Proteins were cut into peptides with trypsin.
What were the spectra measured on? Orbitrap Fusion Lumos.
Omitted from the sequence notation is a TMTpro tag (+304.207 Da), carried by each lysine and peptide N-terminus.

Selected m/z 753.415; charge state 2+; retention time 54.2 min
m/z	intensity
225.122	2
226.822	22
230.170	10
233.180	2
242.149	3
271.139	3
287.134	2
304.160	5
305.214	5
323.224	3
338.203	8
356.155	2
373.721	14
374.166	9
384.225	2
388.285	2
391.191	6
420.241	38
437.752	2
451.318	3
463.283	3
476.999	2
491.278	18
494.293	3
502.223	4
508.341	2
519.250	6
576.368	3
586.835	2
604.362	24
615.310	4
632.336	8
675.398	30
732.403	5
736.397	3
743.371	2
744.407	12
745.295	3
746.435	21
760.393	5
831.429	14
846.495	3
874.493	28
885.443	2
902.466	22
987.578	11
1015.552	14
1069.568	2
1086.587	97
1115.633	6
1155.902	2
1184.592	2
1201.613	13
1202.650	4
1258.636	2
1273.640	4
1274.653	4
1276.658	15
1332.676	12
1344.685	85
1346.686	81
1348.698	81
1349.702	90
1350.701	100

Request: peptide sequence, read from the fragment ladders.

The precursor, m/z 753.415 with charge state 2+, has neutral mass 1504.815 Da.

The y ladder begins at 19.018 (water plus a proton) and is read from the C-terminus:
y2 304.160: +285.142 = a gap that may be E + R, or V + W (this step gives no order)
y3 391.191: +87.031 = S
y4 519.250: +128.059 = Q
y5 632.336: +113.086 = L/I
y6 760.393: +128.057 = Q
y7 831.429: +71.036 = A
y8 902.466: +71.037 = A
y9 1015.552: +113.086 = L/I
y10 1086.587: +71.035 = A
Final y -> MH+: 419.24 = D with the terminal +304.21

Start at 1.007 (a proton) and follow the b series from the N-terminus:
b1 420.241: +419.234 = D with the terminal +304.21
b2 491.278: +71.037 = A
b3 604.362: +113.084 = L/I
b4 675.398: +71.036 = A
b5 746.435: +71.037 = A
b6 874.493: +128.058 = Q
b7 987.578: +113.085 = L/I
b8 1115.633: +128.055 = Q
MH+ minus water minus the last b ion: 372.18 = a gap (residues unknown)

These steps get as far as DALAAQLQS[gap 285.142], leaving the gaps open. Read L as L or I.

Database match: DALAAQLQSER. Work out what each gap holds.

The gap of 285.142 is ER, calculated 285.144.
Total: 1504.817 Da calculated, 1504.815 Da from the precursor.

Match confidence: 0.99
Peak annotations:
- 242.149: internal-QL
- 271.139: internal-AAQ
- 287.134: y2-17
- 304.160: y2
- 305.214: cleaved tag
- 374.166: y3-17
- 384.225: internal-LAAQ
- 391.191: y3
- 420.241: b1
- 463.283: a2
- 491.278: b2
- 502.223: y4-17
- 519.250: y4
- 576.368: a3
- 604.362: b3
- 615.310: y5-17
- 632.336: y5
- 675.398: b4
- 743.371: y6-17
- 744.407: p-18(2+)
- 746.435: b5
- 760.393: y6
- 831.429: y7
- 846.495: a6
- 874.493: b6
- 885.443: y8-17
- 902.466: y8
- 987.578: b7
- 1015.552: y9
- 1069.568: y10-17
- 1086.587: y10
- 1115.633: b8